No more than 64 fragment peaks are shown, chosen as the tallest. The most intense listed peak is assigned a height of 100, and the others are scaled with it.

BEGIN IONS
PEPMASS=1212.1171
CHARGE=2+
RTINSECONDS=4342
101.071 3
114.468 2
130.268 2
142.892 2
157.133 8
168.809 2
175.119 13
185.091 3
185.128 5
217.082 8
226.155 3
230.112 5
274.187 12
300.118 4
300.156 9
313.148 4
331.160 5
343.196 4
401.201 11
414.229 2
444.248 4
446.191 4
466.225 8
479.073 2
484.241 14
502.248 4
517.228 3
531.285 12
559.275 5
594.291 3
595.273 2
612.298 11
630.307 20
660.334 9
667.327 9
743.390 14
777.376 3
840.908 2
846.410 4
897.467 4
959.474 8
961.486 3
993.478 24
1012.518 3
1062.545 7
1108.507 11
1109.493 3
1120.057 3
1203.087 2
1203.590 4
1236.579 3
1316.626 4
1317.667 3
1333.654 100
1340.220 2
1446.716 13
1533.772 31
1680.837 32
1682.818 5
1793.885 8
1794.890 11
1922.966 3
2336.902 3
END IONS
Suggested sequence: AIDTTQLFSLPKDFWEQEVR
Assignment confidence: 0.99
Modified residues: none
Formula: C111H167N27O34
Monoisotopic mass: 2422.2169 Da
Precursor mass error: +1.1 ppm
Share of listed intensity explained: 84%
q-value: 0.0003
Precursor neutral mass: 2422.220 Da
Residues the ladder does not order: A1-I2, Q17-E18
What each peak is: Q immonium = 101.071, a(2) = 157.133, y(1) = 175.119, b(2) = 185.128, int. DT = 217.082, int. PK = 226.155, int. TQ = 230.112, y(2) = 274.187, b(3) = 300.156, int. TTQ-18 = 313.148, int. TTQ = 331.160, int. TQL = 343.196, b(4) = 401.201, int. TTQL = 444.248, int. DTTQ = 446.191, b(5)-18 = 484.241, b(5) = 502.248, y(4) = 531.285, b(6)-18 = 612.298, b(6) = 630.307, y(5) = 660.334, y(10)(2+) = 667.327, b(7) = 743.390, y(13)(2+) = 840.908, y(6) = 846.410, y(14)(2+) = 897.467, b(9)-18 = 959.474, y(15)(2+) = 961.486, y(7) = 993.478, y(17)(2+) = 1062.545, y(8) = 1108.507, y(18)(2+) = 1120.057, precursor-17(2+) = 1203.590, y(9) = 1236.579, y(10)-17 = 1316.626, y(10) = 1333.654, y(11) = 1446.716, y(12) = 1533.772, y(13) = 1680.837

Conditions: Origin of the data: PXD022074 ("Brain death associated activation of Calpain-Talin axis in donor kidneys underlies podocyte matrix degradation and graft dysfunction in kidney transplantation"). The origin of the sample is Homo sapiens. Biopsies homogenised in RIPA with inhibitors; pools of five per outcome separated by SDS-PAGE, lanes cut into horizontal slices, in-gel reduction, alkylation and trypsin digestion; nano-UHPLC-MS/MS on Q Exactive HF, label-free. Sample details: run type: fraction series; material: kidney cortex biopsy, pooled; fraction: gel slice 11. The peptides come from proteins digested with trypsin. The data come from Q Exactive HF.